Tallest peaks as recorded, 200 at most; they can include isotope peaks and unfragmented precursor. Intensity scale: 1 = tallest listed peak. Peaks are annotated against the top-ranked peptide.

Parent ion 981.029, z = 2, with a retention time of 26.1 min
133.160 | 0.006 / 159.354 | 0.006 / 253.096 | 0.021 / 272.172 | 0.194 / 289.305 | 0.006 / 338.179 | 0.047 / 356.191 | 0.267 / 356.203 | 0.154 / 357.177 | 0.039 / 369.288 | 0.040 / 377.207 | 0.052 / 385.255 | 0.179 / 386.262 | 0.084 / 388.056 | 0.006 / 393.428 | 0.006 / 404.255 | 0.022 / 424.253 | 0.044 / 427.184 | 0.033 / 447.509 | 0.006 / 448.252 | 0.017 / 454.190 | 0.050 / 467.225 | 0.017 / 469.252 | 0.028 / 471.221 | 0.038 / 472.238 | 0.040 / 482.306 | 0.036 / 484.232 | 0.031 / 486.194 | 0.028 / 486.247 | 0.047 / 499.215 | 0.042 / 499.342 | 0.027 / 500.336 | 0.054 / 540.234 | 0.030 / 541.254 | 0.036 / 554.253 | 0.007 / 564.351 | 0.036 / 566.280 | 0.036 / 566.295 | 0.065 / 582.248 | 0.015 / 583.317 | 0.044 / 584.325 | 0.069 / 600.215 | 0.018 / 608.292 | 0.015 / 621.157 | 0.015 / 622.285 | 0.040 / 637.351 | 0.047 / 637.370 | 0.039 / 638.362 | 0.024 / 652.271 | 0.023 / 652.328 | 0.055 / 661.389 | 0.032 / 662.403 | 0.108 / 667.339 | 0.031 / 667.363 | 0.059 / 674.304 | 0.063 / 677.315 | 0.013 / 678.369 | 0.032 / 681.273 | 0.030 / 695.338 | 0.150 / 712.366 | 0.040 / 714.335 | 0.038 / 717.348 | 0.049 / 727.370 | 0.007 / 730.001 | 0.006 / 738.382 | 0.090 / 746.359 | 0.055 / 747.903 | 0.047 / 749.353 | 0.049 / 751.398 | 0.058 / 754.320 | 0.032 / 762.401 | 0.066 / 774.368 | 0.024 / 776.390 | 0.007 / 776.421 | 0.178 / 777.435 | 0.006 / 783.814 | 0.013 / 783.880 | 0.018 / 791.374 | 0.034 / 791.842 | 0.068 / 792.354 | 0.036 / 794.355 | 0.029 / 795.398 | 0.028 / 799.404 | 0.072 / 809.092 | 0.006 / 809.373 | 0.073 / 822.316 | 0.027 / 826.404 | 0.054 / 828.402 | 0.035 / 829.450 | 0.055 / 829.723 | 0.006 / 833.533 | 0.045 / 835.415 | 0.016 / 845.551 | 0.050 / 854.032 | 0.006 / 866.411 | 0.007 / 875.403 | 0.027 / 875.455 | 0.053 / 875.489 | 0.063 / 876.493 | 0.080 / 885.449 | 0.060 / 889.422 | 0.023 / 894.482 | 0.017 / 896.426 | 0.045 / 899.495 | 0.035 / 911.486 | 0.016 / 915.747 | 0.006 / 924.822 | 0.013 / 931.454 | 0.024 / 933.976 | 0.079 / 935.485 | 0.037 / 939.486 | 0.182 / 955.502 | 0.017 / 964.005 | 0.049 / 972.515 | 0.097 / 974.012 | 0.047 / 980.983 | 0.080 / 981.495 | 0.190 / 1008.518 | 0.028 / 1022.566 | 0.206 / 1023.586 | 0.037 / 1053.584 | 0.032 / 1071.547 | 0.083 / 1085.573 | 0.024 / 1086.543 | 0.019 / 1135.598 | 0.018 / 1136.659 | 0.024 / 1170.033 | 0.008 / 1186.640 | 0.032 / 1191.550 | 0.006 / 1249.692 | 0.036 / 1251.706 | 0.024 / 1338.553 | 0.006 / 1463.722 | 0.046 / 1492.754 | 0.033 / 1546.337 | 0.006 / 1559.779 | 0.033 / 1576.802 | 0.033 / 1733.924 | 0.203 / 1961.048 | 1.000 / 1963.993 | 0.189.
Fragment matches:
272.172 → y_2+
385.255 → y_3+
776.421 → y_6+
875.489 → y_7+
1022.566 → y_8+
1249.692 → y_10+
1492.754 → y_12+
1733.924 → y_14+
356.191 → b_3+
583.317 → b_5+
712.366 → b_6+
826.404 → b_7+
939.486 → b_8+
1086.543 → b_9+
1463.722 → b_12+
1576.802 → b_13+
738.382 → y_12-NH3++
338.179 → b_3-H2O+
566.295 → b_5-NH3+
695.338 → b_6-NH3+
809.373 → b_7-NH3+
1559.779 → b_13-NH3+
972.515 → precursor-NH3++
1961.048 → precursor+
357.177 → LNE internal
471.221 → LNEN internal
386.262 → y_3+ M+1
Interpretation: LNQLNENIFVDYLLPR (99%)
Chemical formula: C90H141N23O26; Theoretical neutral mass: 1960.0418 Da; Organism: Saccharomyces cerevisiae; Residues the ladder does not order: L1-N2, D11-Y12, P15-R16

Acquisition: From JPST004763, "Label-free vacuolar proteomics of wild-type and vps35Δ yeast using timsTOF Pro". The sample comes from Saccharomyces cerevisiae. Recorded for this sample: strain: BY4741; material: isolated vacuoles; genotype: vps35 deletion; time: stationary phase. Digested with trypsin. Mass spectrometer: timsTOF Pro.